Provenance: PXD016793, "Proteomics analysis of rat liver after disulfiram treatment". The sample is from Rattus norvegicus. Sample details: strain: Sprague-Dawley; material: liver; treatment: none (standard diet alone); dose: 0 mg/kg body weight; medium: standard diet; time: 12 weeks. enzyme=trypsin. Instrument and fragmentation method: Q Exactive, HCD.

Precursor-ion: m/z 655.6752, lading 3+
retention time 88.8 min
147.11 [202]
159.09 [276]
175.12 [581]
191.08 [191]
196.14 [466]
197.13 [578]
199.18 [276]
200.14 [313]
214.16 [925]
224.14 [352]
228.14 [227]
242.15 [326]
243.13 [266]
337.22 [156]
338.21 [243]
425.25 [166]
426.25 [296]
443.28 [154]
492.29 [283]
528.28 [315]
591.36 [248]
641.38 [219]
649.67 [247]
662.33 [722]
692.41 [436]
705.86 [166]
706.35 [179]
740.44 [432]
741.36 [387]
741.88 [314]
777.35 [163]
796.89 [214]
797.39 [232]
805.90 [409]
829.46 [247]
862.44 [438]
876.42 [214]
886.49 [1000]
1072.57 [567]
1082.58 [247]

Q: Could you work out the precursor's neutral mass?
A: The expression (m/z − 1.00728) × 3 evaluates to 1964.004 Da.

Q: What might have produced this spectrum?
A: QLLEASNHWGHTVFVAR (0.99)

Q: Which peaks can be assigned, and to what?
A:
886.49	y8
214.16	a2
175.12	y1
1072.57	y9
862.44	y15^2+
692.41	y6
805.90	y14^2+
224.14	b2-18
242.15	b2
528.28	y9-17^2+
492.29	y4
159.09	W immonium
243.13	LE internal
591.36	y5
649.67	precursor-18^3+
829.46	y7
338.21	b3-17
797.39	y14-17^2+
796.89	y14-18^2+
876.42	b8-17
706.35	y12^2+ isotope
705.86	y12^2+
337.22	b3-18

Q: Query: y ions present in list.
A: y1, y4, y5, y6, y7, y8, y9, y12, y14 and y15.

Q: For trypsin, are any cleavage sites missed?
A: No.

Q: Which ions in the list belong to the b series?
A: b2.

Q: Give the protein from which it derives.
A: Aspartate dehydrogenase domain-containing protein (Aspdh, Q5I0J9), residues 113 to 129 (other genes whose proteins hold it: 1).